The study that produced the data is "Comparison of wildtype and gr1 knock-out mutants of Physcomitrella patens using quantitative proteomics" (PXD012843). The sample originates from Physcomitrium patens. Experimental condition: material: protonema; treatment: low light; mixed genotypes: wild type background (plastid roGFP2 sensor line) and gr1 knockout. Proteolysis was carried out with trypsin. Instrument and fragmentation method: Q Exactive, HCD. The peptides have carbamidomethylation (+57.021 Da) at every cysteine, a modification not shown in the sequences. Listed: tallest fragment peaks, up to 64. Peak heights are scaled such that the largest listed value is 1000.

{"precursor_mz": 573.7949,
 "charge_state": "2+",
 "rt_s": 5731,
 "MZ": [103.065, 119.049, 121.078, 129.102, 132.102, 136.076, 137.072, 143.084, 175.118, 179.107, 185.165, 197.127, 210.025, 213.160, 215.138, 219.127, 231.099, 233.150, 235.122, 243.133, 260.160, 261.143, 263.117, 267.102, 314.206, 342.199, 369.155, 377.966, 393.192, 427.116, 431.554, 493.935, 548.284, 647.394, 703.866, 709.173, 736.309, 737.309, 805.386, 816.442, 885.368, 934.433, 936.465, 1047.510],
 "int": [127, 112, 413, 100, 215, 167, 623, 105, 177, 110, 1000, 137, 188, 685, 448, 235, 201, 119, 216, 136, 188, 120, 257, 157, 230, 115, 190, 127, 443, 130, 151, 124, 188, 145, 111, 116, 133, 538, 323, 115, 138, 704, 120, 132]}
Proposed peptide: VLEEQMEIR
How sure: confident
Modifications: none
Molecular formula: C48H83N13O17S
Calculated mass: 1145.5751 Da
Precursor mass error: +0.2 ppm
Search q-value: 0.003
Source protein: Cytochrome P450 (LOC112276049, A0A2K1II26)
Peak assignments: 185.165 (a2) | 934.433 (y7) | 213.160 (b2) | 805.386 (y6) | 314.206 (a3) | 548.284 (y4) | 175.118 (y1) | 1047.510 (y8) | 342.199 (b3)